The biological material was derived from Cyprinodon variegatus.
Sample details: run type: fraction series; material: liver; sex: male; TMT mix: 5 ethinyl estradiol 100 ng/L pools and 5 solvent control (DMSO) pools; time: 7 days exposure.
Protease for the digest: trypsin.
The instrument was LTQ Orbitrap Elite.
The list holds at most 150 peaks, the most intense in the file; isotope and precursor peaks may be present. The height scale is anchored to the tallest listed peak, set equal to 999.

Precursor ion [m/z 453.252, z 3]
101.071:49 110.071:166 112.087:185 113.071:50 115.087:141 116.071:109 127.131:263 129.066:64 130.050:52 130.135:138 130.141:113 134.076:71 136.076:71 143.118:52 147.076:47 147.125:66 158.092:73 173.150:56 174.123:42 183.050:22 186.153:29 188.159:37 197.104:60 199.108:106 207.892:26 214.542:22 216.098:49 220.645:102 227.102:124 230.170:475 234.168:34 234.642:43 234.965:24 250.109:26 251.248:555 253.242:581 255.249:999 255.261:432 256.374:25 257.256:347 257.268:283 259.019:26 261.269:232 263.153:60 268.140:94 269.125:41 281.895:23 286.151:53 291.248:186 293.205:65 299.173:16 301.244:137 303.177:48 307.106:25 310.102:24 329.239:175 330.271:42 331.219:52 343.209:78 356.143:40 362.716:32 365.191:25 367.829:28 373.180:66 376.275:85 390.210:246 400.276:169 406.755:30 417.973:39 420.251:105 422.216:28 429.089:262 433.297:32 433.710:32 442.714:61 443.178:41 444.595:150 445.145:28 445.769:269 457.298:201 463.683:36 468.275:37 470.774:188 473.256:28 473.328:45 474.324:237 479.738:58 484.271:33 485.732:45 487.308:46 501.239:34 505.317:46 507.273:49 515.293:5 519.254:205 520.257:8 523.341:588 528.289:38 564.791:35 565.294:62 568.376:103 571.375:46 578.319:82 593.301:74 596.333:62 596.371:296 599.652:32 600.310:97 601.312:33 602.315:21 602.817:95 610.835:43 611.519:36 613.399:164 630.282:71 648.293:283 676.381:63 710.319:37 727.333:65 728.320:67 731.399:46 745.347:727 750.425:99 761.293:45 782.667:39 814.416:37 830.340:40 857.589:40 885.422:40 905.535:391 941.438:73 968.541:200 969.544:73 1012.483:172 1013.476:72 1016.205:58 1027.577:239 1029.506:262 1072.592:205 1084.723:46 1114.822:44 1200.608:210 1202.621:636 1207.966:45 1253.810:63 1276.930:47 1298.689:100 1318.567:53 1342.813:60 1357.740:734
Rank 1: (tmt)-VAGRPEESQR
Match confidence: 0.99
Formula: C53[13C]4H97N18[15N]O19
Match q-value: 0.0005
Source protein: Glutathione synthetase (A0A3Q2ECY2)
Protein positions: 163-172
Neutral mass: 1356.734 Da
Residues whose order the peaks leave open: Q9-R10
Interpreted peaks:
  1357.74 prec
  745.35 y6
  230.17 tag ion
  596.37 b4-NH3
  648.29 y5
  127.13 tag reporter
  1029.51 y9
  390.21 y3
  519.25 y4
  457.30 b3
  968.54 b7
  112.09 imm(R-NH3)
  329.24 b1
  1012.48 y9-NH3
  400.28 b2
  613.40 b4
  130.14 tag reporter
  301.24 a1
  130.14 tag reporter
  420.25 b6++
  941.44 y8-NH3
  969.54 b7 isotope
  158.09 y1-NH3
  630.28 y5-H2O
  728.32 y6-NH3
  373.18 y6++
  727.33 y6-H2O
  442.71 y7-NH3++
  479.74 y8++
  286.15 y2-NH3
  101.07 imm(Q)
  303.18 y2
  443.18 PEES internal
  356.14 PEE internal
  528.29 b8++
  501.24 y4-H2O
  520.26 y4 isotope